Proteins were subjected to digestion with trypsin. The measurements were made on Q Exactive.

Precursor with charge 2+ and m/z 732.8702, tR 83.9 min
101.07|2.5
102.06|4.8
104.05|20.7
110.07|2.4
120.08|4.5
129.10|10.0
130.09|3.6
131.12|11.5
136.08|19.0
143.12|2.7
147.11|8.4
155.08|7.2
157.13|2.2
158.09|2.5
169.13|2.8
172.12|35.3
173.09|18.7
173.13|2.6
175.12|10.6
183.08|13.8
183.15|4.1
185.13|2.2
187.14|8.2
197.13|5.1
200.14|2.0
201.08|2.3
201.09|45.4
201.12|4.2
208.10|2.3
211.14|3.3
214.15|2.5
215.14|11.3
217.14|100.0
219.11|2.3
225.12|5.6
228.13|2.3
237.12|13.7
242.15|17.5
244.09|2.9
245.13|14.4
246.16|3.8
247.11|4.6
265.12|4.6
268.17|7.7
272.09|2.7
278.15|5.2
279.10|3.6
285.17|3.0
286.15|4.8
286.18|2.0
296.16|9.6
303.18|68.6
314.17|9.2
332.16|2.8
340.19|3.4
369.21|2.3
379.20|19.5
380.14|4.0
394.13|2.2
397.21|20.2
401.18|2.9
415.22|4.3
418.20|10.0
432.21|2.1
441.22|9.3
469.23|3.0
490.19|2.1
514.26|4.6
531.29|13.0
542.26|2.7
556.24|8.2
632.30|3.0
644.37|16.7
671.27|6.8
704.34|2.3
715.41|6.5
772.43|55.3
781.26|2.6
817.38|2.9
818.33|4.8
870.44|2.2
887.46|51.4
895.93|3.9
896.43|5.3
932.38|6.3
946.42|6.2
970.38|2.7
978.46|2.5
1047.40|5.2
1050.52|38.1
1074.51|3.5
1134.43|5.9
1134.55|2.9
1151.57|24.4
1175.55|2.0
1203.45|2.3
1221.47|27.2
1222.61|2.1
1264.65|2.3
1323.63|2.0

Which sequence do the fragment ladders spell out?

A precursor at m/z 732.8702 with charge 2+ means a neutral mass of 1463.726 Da.

With water plus a proton (19.018) as the starting point, the y ladder from the C-terminus reads:
y1 175.12: +156.10 = R
y2 303.18: +128.06 = Q
y3 418.20: +115.02 = D
y4 531.29: +113.09 = L/I
y5 644.37: +113.08 = L/I
y6 715.41: +71.04 = A
y7 772.43: +57.02 = G
y8 887.46: +115.03 = D
y9 1050.52: +163.06 = Y
y10 1151.57: +101.05 = T
y11 1264.65: +113.08 = L/I
Delta (MH+ - last y): 200.08 = possibly A + E

b ions read from the N-terminal end; the starting point is a proton (1.007):
b2 201.09: +200.08 = possibly A + E
b3 314.17: +113.08 = L/I
b4 415.22: +101.05 = T

Sequence with mass gaps: [200.08 Da]LTYDGALLDQR. Each L may be isoleucine.

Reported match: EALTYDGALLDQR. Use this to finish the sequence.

200.08: EA, 200.080 by calculation
Total: 1463.726 Da calculated, 1463.726 Da from the precursor.

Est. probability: 0.99
Ion assignments: 303.18 = y2+, 772.43 = y7+, 887.46 = y8+, 201.09 = b2+, 1050.52 = y9+, 1151.57 = y10+, 397.21 = b4-H2O+, 136.08 = Y immonium, 173.09 = a2+, 242.15 = internal GAL, 644.37 = y5+, 183.08 = b2-H2O+, 237.12 = internal TY-CO, 531.29 = y4+, 215.14 = internal LT, 175.12 = y1+, 418.20 = y3+, 296.16 = b3-H2O+, 314.17 = b3+, 187.14 = internal LT-CO, 715.41 = y6+, 197.13 = internal LT-H2O, 102.06 = a1+, 286.15 = y2-NH3+, 265.12 = internal TY, 247.11 = internal TY-H2O, 514.26 = y4-NH3+, 415.22 = b4+, 380.14 = internal TYD, 279.10 = internal YD, 285.17 = y2-H2O+, 244.09 = internal DQ, 401.18 = y3-NH3+, 101.07 = Q immonium, 158.09 = y1-NH3+, 1264.65 = y11+, 185.13 = internal AL, 157.13 = internal AL-CO, 286.18 = a3+
Apparently also in the isolation window: MISSDNFDDYMK (2+, m/z 733.30): 147.11 = y1+, 245.13 = b2+, 278.15 = y2+, 332.16 = b3+, 441.22 = y3+, 556.24 = y4+, 671.27 = y5+, 932.38 = y7+, 1047.40 = y8+, 1134.43 = y9+, 1221.47 = y10+